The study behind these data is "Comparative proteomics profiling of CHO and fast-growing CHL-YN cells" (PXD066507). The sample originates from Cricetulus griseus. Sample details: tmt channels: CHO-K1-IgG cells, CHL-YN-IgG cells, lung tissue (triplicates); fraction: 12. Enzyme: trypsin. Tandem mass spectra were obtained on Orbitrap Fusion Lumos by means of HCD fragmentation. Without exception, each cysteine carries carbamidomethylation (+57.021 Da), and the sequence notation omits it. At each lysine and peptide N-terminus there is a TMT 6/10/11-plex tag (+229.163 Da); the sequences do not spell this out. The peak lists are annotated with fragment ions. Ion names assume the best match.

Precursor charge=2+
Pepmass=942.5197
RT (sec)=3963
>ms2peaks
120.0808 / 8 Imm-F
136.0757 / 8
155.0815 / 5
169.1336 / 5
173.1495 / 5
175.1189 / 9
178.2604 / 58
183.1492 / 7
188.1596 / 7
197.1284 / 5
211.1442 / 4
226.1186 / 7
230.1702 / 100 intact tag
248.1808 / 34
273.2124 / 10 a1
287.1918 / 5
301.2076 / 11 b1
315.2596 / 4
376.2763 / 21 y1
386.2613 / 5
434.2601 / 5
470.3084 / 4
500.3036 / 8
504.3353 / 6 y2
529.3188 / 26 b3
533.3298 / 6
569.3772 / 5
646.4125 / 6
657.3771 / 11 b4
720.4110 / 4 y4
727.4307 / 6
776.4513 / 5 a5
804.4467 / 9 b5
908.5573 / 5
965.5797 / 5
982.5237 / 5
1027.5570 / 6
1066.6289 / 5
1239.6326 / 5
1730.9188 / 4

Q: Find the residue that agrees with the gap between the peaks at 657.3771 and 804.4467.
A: Difference 147.0696, in line with phenylalanine (F) (residue mass 147.0684).

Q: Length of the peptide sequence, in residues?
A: Its length is 12 residues.

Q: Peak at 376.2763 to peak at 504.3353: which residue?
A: Peak-to-peak difference 128.0590; matches glutamine (Q), residue mass 128.0586.

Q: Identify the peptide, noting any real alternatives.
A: ALDQFVNFSEQK (firm, 99%)